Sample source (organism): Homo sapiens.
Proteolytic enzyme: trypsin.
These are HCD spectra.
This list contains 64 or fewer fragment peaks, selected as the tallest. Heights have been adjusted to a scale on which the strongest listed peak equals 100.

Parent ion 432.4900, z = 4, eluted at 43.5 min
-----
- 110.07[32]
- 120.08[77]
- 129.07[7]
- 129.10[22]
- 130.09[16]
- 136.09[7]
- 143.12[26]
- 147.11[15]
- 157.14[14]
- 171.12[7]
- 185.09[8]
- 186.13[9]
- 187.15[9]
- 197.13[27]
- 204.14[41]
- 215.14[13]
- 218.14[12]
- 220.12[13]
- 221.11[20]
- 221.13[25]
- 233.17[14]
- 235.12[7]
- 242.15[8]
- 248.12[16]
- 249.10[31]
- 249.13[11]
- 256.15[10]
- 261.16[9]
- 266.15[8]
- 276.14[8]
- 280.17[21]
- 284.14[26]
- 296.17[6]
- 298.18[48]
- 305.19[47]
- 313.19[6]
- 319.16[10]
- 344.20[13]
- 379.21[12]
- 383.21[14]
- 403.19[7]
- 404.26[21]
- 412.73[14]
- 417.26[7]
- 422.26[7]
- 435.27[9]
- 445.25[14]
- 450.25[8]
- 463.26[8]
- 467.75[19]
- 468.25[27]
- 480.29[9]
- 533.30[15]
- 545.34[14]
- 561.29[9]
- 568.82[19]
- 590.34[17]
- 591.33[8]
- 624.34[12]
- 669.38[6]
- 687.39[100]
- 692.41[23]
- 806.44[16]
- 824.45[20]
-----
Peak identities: imm. H at 110.07, imm. F at 120.08, y1-H2O at 129.10, y1-NH3 at 130.09, y1 at 147.11, y2-H2O at 186.13, a2 at 187.15, b2-H2O at 197.13, y2 at 204.14, b2 at 215.14, int. TF-CO at 221.13, int. HP at 235.12, int. LQ at 242.15, int. TF at 249.13, int. PW-CO at 256.15, int. FQ at 276.14, int. PW at 284.14, b3-H2O at 298.18, y3 at 305.19, int. QAL at 313.19, y6++ at 344.20, int. LQH at 379.21, int. PWV at 383.21, y4 at 404.26, y7++ at 412.73, a4 at 435.27, b4-H2O at 445.25, int. ALQH at 450.25, b4 at 463.26, y8-H2O++ at 467.75, y8-NH3++ at 468.25, y9++ at 533.30, y10++ at 568.82, y5 at 590.34, y11-NH3++ at 624.34, y6-H2O at 669.38, y6 at 687.39, y7-H2O at 806.44, y7 at 824.45
Possible sequences: {"LTTFQALQHPWVTGK": "near certain, 99%"}
Mods: none
Monoisotopic mass: 1725.9202 Da
Error: +6.2 ppm
Intensity explained: 72%
Bond coverage: 11 of 14
Protein match: Calcium/calmodulin-dependent protein kinase type IV (CAMK4, Q16566)
Residues: 289-303
Stretches of unproven order: L1-T2, T3-F4, L7-Q8